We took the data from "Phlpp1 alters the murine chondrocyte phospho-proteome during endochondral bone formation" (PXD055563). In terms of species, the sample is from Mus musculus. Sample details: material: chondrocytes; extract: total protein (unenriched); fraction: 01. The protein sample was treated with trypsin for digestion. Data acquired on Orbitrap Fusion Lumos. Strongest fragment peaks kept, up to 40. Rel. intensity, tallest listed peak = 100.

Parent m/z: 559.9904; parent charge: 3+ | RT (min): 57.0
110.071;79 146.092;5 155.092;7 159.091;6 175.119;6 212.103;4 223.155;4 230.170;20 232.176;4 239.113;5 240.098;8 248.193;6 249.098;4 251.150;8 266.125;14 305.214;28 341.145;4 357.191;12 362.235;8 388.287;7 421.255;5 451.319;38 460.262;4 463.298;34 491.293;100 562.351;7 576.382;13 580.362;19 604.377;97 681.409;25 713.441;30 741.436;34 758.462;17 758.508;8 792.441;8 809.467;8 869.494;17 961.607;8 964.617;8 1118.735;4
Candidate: (+304.21)-WLHQQTEK(+304.21), 99%
Chemical formula: C64[13C]14H122N16[15N]4O20; Calculated monoisotopic mass: 1676.9495 Da; Bonds covered: 7 of 7; Protein match: UDP-glucose:glycoprotein glucosyltransferase 1 (Uggt1, Q6P5E4); Position in protein: 1324-1331; Precursor neutral mass: 1676.949 Da; Residues whose order the peaks leave open: none
Peak labels:
  110.071 imm. H
  159.091 imm. W
  223.155 LH-CO internal
  251.150 LH internal
  266.125 HQ internal
  305.214 whole tag
  451.319 y1
  460.262 y5-H2O(2+)
  463.298 a1
  491.293 b1
  562.351 y2-H2O
  576.382 a2
  580.362 y2
  604.377 b2
  681.409 y3
  713.441 a3
  741.436 b3
  792.441 y4-NH3
  809.467 y4
  869.494 b4